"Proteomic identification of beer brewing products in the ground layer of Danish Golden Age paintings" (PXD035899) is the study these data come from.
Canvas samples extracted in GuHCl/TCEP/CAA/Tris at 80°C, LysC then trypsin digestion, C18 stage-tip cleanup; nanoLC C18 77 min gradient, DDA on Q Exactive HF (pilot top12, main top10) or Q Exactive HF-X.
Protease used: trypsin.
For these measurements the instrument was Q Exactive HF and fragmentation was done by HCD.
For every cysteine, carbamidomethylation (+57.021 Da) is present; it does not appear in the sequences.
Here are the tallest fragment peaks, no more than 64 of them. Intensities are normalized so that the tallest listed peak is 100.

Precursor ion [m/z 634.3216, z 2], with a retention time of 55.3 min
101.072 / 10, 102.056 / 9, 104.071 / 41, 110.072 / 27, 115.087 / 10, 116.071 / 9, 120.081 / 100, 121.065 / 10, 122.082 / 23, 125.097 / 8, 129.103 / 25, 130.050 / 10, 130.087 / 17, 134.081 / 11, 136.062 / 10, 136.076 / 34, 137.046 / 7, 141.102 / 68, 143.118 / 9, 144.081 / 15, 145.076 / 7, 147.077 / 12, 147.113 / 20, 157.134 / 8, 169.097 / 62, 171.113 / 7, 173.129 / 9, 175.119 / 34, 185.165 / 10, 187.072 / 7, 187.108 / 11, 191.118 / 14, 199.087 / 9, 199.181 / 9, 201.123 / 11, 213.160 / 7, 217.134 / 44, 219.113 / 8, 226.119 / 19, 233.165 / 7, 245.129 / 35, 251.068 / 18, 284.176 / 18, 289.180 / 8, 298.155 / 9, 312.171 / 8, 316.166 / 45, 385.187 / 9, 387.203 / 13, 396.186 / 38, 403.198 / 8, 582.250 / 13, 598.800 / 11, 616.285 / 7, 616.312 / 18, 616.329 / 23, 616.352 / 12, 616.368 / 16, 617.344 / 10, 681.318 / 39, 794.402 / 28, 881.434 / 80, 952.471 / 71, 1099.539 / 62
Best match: APFASIVADIGGQ with a sodium ion in place of a proton (+21.982 Da) (unlocalised), 90%
Measured neutral mass: 1266.629 Da
Peaks accounted for:
101.07  Q immonium
120.08  F immonium
130.05  y1-NH3
141.10  a2
143.12  internal VA-CO
147.08  y1
169.10  b2
171.11  internal VA
173.13  internal SI-CO
185.17  internal IV-CO
187.07  y2-NH3
191.12  internal FA-CO
201.12  internal SI
213.16  internal IV
217.13  internal PF-CO
219.11  internal FA
245.13  internal PF
298.16  b3-H2O
316.17  b3
387.20  b4
403.20  internal PFAS
582.25  y6
681.32  y7
794.40  y8
881.43  y9
952.47  y10
1099.54  y11